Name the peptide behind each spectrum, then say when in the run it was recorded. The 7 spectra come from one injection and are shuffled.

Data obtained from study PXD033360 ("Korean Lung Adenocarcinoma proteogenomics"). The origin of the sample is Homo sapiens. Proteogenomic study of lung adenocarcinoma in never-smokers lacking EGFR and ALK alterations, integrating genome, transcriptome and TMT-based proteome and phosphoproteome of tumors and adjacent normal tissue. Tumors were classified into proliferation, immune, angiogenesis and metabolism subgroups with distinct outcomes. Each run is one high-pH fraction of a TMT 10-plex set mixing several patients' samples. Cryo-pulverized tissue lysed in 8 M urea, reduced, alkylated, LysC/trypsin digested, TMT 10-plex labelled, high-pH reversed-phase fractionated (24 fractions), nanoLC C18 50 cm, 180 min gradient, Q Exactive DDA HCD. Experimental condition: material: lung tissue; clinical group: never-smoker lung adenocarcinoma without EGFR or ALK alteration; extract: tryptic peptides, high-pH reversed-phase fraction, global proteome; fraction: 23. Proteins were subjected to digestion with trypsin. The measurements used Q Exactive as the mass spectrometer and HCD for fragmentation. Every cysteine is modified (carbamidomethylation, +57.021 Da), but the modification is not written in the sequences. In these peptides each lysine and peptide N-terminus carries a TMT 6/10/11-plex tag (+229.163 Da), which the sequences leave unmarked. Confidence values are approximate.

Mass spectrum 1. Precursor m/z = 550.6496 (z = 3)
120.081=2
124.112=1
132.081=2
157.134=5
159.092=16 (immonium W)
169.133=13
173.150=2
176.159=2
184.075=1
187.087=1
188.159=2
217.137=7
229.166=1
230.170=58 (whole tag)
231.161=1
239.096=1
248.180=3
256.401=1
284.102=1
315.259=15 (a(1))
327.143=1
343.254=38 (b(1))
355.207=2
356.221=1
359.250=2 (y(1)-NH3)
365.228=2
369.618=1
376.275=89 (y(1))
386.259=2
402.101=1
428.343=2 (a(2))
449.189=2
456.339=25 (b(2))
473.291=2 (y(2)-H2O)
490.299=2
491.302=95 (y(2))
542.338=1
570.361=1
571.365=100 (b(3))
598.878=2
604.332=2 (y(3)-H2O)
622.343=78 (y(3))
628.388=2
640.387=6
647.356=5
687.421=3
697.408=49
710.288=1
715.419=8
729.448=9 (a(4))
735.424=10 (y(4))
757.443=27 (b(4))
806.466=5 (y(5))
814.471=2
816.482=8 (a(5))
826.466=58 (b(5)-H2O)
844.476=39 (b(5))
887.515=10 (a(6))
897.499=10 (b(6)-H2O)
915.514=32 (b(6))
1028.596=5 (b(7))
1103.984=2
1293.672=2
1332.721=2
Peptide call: LIDWSALMDK [very strong]
Retention time: 176.2 min

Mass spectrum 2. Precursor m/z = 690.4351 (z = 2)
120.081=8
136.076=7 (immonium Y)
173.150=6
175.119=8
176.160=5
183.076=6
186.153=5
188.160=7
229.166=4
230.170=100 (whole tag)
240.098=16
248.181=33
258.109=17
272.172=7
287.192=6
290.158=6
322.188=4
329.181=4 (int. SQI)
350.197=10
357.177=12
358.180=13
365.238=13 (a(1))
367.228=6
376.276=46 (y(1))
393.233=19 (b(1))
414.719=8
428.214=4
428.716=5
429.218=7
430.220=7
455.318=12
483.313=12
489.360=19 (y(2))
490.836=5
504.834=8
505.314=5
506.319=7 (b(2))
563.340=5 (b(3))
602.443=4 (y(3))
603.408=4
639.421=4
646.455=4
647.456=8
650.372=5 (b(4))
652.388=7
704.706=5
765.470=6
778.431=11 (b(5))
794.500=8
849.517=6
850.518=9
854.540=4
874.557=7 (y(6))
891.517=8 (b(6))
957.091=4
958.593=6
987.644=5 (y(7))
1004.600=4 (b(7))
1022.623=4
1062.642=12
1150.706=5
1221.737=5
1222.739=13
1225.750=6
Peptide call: YLGSQILK [strong]; or YLGSQLLK [very weak]
The I/L forms fit the peaks equally well.
Retention time: 145.2 min

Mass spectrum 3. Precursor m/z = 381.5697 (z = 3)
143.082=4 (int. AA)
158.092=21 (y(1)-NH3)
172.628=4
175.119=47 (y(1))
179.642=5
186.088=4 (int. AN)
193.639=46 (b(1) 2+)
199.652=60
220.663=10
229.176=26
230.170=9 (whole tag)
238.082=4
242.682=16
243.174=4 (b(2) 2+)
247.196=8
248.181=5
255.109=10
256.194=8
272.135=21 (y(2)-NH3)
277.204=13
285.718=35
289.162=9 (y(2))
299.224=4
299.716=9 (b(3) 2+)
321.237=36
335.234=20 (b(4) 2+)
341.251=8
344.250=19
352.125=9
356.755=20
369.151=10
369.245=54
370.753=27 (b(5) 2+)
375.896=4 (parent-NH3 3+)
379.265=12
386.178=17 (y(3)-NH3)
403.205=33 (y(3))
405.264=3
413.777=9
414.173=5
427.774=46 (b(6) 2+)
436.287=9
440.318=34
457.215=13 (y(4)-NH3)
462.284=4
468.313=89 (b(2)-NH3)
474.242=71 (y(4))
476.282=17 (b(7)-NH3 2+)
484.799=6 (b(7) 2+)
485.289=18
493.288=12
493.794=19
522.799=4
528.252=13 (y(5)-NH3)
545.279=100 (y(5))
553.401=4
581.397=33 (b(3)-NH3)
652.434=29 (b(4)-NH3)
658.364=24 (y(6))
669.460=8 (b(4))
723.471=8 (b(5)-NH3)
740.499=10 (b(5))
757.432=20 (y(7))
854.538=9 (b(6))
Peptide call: RVIAANNR [very strong]
Retention time: 65.9 min

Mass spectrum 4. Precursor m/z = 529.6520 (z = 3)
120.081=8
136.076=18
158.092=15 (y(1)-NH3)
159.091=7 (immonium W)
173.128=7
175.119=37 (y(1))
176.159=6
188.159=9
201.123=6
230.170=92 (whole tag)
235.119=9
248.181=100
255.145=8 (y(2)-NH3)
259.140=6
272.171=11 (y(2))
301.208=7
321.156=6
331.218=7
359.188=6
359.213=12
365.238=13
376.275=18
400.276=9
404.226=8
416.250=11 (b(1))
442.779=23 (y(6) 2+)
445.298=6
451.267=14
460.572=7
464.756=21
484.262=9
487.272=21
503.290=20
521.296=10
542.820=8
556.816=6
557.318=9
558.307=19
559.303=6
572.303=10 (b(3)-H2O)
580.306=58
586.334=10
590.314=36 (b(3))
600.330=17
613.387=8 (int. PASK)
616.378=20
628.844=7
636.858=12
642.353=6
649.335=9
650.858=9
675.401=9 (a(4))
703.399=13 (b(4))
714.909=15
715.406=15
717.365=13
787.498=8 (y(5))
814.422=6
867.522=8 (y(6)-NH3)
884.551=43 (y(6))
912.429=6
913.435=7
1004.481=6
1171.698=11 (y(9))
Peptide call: WSSIPASKPR [very strong]
Retention time: 117.0 min

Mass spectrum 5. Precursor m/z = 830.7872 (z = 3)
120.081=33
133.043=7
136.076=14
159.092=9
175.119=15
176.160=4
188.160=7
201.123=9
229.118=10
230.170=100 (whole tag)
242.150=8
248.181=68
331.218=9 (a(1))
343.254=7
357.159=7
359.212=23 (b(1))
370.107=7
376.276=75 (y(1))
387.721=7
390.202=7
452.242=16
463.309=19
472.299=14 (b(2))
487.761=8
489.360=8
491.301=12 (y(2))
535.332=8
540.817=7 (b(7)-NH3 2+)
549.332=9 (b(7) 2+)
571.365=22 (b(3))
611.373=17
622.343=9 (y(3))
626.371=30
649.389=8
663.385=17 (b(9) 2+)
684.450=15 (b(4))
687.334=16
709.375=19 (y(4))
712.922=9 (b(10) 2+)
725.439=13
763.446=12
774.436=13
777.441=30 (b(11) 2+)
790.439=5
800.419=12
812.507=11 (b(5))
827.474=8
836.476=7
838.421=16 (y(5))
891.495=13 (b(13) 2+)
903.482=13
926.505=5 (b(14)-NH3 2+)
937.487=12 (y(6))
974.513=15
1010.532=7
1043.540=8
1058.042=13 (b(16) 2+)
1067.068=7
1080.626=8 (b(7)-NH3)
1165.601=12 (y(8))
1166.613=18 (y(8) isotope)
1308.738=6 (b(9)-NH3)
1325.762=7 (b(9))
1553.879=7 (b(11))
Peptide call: ELVLQREVEVEVESMDK [very strong]
Retention time: 163.6 min

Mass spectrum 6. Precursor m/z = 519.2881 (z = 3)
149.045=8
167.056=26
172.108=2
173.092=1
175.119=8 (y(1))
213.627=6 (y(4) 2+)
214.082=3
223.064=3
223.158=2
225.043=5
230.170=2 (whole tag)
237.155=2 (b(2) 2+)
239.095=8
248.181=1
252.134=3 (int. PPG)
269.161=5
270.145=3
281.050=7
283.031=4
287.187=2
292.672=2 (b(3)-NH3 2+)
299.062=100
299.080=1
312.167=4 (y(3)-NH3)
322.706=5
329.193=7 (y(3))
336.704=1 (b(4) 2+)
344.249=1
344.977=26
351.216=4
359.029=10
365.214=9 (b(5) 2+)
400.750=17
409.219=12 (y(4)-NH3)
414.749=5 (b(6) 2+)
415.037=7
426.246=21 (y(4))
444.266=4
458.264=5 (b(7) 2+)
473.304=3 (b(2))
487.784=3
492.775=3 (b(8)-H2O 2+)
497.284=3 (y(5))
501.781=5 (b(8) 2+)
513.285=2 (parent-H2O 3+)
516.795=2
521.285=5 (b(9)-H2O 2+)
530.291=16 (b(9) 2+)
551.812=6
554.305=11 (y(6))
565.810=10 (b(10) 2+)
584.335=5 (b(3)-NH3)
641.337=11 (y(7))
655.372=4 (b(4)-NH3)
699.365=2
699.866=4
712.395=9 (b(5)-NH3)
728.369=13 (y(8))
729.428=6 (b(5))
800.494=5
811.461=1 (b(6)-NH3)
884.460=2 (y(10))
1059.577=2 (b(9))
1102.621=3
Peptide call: RSQAGVSSGAPPGR [very strong]
Retention time: 66.9 min

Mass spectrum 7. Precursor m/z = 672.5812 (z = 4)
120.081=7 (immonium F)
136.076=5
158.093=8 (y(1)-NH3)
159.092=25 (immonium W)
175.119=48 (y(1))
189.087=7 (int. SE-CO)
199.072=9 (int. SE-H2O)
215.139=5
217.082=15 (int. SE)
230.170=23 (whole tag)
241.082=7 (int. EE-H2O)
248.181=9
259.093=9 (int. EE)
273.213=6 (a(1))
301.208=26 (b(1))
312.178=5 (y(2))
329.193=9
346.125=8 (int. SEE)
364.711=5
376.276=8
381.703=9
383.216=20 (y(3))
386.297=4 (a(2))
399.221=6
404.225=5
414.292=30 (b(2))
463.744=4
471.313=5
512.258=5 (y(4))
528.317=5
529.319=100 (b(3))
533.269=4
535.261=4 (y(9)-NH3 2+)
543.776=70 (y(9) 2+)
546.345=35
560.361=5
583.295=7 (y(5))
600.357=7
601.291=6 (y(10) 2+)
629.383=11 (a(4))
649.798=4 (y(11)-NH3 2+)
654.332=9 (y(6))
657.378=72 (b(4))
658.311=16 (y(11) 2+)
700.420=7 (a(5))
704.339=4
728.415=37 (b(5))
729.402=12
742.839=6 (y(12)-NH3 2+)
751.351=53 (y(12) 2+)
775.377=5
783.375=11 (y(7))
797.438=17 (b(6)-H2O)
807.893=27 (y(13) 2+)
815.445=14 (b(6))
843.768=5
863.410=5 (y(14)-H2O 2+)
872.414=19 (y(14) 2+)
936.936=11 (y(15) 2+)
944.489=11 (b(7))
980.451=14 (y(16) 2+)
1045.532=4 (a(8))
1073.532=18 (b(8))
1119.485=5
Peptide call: ALDQASEEIWNDFREAAEAHR [very strong]
Retention time: 167.9 min